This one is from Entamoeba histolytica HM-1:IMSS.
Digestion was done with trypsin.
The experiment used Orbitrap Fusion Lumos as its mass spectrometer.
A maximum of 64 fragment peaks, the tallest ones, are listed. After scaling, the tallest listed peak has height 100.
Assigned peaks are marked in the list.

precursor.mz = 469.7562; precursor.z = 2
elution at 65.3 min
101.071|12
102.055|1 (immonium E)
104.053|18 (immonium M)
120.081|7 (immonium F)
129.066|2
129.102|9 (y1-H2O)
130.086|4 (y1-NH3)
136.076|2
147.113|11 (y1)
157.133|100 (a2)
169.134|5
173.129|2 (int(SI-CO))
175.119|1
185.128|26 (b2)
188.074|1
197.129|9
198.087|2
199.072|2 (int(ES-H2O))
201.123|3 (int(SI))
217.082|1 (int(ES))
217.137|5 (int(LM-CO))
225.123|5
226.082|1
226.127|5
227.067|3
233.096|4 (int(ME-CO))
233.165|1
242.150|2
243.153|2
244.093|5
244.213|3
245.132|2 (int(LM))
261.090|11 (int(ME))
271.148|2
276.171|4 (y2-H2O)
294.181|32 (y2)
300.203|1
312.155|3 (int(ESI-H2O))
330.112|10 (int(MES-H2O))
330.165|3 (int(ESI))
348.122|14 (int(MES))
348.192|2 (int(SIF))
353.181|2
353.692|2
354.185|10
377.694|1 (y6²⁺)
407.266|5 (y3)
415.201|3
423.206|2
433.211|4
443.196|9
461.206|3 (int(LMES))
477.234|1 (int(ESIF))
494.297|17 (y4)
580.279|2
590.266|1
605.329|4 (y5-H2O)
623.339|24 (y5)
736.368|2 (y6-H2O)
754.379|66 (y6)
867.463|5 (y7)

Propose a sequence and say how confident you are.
{"ALMESIFK": 0.99}

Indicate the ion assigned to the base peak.
Assignment for m/z 157.133: a2, i.e. the first 2 residues (AL), charge 1+, minus CO.

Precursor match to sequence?
+3.8 ppm, based on a calculated m/z of 469.7544.